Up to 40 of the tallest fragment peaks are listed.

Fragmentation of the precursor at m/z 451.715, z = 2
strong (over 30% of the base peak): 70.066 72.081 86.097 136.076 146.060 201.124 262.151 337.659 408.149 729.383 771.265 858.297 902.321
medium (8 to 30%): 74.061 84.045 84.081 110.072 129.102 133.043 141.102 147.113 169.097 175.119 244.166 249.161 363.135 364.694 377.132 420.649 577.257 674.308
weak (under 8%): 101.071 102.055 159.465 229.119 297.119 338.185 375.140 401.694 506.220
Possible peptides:
1. DLPAEDSR - almost certain, 99%
Modified residues: none; Molecular formula: C36H59N11O16; Calculated monoisotopic mass: 901.4141 Da; Explained intensity: 36%; Cleavages seen: 5 of 7; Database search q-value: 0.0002; Order taken from the database: D1-L2, E5-D6
Fragment annotation: 70.066 [P immonium]; 201.124 [a2]; 86.097 [L/I immonium]; 337.659 [y6²⁺]; 262.151 [y2]; 577.257 [y5]; 84.045 [E-H2O immonium]; 674.308 [y6]; 175.119 [y1]; 506.220 [y4]; 102.055 [E immonium]; 229.119 [b2]

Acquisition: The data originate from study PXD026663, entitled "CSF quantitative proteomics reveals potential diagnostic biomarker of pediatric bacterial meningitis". Sample origin: Homo sapiens. Proteins were cut into peptides with trypsin. Tandem mass spectra were obtained on Q Exactive. Fragment peaks have been charge-reduced to 1+ wherever their charge could be determined.